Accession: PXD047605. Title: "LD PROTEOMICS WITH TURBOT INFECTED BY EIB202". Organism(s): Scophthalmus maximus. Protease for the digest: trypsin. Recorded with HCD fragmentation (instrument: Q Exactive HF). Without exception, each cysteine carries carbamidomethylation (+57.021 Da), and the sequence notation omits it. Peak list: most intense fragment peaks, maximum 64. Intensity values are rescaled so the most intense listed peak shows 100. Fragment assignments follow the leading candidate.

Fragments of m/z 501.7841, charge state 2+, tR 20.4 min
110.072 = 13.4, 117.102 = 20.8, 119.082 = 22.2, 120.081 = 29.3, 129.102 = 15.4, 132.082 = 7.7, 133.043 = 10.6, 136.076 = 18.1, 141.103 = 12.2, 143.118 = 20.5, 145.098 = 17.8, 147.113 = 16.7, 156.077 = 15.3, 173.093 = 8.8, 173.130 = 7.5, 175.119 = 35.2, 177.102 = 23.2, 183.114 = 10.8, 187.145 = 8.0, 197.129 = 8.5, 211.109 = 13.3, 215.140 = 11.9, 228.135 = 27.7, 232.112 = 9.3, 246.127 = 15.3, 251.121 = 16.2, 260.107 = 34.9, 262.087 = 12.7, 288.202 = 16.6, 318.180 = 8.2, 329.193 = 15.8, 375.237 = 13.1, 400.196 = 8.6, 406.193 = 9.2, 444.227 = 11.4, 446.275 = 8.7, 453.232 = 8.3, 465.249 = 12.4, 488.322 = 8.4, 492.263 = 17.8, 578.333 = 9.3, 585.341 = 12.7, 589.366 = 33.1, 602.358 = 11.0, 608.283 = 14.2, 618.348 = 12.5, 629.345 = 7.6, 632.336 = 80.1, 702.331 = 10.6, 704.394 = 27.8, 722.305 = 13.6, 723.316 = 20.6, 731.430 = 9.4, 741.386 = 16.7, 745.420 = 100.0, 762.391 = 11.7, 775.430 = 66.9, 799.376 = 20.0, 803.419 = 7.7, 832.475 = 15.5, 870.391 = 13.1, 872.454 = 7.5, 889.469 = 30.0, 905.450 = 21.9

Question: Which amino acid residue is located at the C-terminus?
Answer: Arginine, i.e. R.

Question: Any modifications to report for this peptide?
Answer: Nope.

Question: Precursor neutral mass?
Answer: 1001.554 Da = 2 × (m/z − 1.00728).

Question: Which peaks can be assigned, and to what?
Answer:
* 175.119 = y1 +R
* 375.237 = y3 +TV
* 488.322 = y4 +L
* 589.366 = y5 +T
* 704.394 = y6 +D
* 775.430 = y7 +A
* 889.469 = y8 +N
* 228.135 = b2 +LN
* 872.454 = y8-NH3
* 211.109 = b2-NH3

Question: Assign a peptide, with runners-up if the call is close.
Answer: LNADTLTVR (near certain, 99%)
Apparently also in the isolation window: VCLGESLAR/2 at m/z 502.76, with b2 260.107, y4 446.275, y6 632.336, y7 745.420, y8 905.450